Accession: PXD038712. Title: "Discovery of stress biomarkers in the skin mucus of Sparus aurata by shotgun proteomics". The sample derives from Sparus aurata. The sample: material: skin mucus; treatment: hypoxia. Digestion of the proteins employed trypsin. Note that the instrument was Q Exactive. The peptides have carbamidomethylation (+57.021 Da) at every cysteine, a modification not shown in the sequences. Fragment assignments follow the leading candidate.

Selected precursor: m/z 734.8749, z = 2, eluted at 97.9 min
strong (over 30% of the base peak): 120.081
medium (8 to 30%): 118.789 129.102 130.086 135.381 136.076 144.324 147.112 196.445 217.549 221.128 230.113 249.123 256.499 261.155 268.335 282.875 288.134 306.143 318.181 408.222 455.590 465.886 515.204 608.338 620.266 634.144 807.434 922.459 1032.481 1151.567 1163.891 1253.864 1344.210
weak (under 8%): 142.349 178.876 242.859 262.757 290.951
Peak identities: 120.081 [F immonium] | 129.102 [y1-H2O] | 130.086 [y1-NH3] | 147.112 [y1] | 221.128 [int. FT-CO] | 230.113 [int. TQ] | 249.123 [int. FT] | 261.155 [y2] | 288.134 [int. GFT-H2O] | 306.143 [int. GFT] | 318.181 [b3] | 408.222 [y3] | 608.338 [y5] | 807.434 [y7] | 922.459 [y8] | 1151.567 [y10]
Candidates, best first:
* LGFTQDAQSLFNK (99%)
Modified residues: none | Formula: C66H101N17O21 | Error: -0.4 ppm | Share of listed intensity explained: 61% | Residues the ladder does not order: L1-F3, T4-Q5, A7-Q8, S9-L10